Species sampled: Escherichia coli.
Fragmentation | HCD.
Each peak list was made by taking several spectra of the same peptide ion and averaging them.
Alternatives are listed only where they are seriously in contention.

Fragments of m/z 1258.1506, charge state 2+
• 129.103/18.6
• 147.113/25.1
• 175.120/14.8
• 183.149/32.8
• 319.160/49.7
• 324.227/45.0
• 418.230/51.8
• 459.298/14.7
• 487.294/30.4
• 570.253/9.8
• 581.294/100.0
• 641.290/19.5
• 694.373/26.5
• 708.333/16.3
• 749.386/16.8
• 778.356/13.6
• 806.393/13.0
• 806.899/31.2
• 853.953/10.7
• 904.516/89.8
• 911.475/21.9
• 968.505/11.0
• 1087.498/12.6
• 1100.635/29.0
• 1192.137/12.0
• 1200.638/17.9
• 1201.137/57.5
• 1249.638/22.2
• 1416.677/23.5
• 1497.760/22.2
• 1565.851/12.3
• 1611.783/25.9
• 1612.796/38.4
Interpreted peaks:
ion	m/z
y1 +K	147.113
y3 +GD	319.160
y4 +V	418.230
y5 +Y	581.294
y6 +I	694.373
y8 +PL	904.516
y10 +PV	1100.635
y14	1565.851
y23^2	1200.638
b6	570.253
b7 +A	641.290
b8 +H	778.356
b11 +TAH	1087.498
b14^2 +TNL	708.333
b16 +PV	1611.783
b16^2	806.393
b18^2 +PL	911.475
y1-18	129.103
y23-17^2	1192.137
precursor-17^2	1249.638
int PLI	324.227
int PLIY	487.294
b16 13C	1612.796
Leading candidate: DPATGQAHTAHTNLPVPLIYVGDK, very strong, 99%
Modified residues: none
Molecular formula: C112H175N31O35
Order not fixed by the main ion series: P2-Q6, T9-A10, T12-L14, P15-V16, P17-L18, G22-D23